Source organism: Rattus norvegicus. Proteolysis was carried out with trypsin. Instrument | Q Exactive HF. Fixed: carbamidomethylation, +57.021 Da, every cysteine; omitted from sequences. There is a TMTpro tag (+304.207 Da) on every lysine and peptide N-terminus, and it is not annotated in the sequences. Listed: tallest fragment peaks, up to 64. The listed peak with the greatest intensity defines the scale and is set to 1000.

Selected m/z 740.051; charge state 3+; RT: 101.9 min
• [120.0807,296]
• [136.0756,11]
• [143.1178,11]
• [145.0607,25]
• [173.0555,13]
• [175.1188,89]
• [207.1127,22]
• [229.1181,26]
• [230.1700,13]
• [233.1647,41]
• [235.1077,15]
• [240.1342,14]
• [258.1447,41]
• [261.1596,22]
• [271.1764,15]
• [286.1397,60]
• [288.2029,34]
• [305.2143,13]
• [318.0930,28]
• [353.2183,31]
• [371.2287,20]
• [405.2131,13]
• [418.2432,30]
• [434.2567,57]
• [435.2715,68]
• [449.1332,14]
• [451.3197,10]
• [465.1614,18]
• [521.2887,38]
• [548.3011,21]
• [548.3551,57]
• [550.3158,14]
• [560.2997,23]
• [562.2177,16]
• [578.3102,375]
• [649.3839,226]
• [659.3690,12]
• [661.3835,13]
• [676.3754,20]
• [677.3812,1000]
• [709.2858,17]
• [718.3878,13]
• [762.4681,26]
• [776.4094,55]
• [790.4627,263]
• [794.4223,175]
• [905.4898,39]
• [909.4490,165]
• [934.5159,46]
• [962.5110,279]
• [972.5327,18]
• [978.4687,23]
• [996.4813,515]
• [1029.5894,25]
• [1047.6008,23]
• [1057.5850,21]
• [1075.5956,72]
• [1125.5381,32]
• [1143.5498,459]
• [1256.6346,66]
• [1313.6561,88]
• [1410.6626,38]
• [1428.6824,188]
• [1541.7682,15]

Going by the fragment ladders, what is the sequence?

For precursor m/z 740.051 and charge 3+: neutral mass 2217.131 Da.

The y ions, taken from the C-terminus, build up from water plus a proton (19.018):
y1 175.1188: +156.1010 = R
y2 288.2029: +113.0841 = L/I
y3 435.2715: +147.0686 = F
y4 548.3551: +113.0836 = L/I
y6 794.4223: +246.0672 = possibly D + M (order not shown)
y7 909.4490: +115.0267 = D
y8 996.4813: +87.0323 = S
y9 1143.5498: +147.0685 = F
y10 1256.6346: +113.0848 = L/I
y11 1313.6561: +57.0215 = G
y12 1428.6824: +115.0263 = perhaps D
y13 1541.7682: +113.0858 = L/I
The last y ion falls 676.37 short of MH+, which corresponds to perhaps W + W, after taking off the terminal +304.21

b ladder (N-terminus first), start = proton (1.007):
b1 434.2567: +433.2494 = E with the terminal +304.21
b2 521.2887: +87.0320 = S
b3 578.3102: +57.0215 = G
b4 677.3812: +99.0710 = V
b5 790.4627: +113.0815 = L/I
b6 905.4898: +115.0271 = perhaps D
b7 962.5110: +57.0212 = G
b8 1075.5956: +113.0846 = L/I

Result: ESGVL[115.0271]GLFSD[246.0672]LFLR, incomplete where a mass is shown. L stands for leucine or isoleucine, which have the same mass.

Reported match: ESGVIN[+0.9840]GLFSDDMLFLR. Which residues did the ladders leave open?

115.0271: N[+0.9840], 115.027 by calculation
246.0672: DM, 246.067 by calculation
Whole peptide: calculated 2217.131 Da, measured 2217.131.

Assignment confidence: 99%
Ions assigned:
120.0807,immonium F
145.0607,int SG
173.0555,int N[+0.9840]G
175.1188,y1+
207.1127,int FS-CO
229.1181,int IN[+0.9840]
233.1647,int LF-CO
235.1077,int FS
261.1596,int LF
271.1764,y2-NH3+
286.1397,int IN[+0.9840]G
288.2029,y2+
305.2143,tag ion
318.0930,int SDD
405.2131,int GLFS
418.2432,y3-NH3+
434.2567,b1+
435.2715,y3+
449.1332,int SDDM
465.1614,int FSDD
521.2887,b2+
548.3551,y4+
550.3158,a3+
560.2997,b3-H2O+
578.3102,b3+
649.3839,a4+
659.3690,b4-H2O+
677.3812,b4+
762.4681,a5+
776.4094,y6-H2O+
790.4627,b5+
794.4223,y6+
905.4898,b6+
909.4490,y7+
934.5159,a7+
962.5110,b7+
978.4687,y8-H2O+
996.4813,y8+
1047.6008,a8+
1057.5850,b8-H2O+
1075.5956,b8+
1125.5381,y9-H2O+
1143.5498,y9+
1256.6346,y10+
1313.6561,y11+
1410.6626,y12-H2O+
1428.6824,y12+
1541.7682,y13+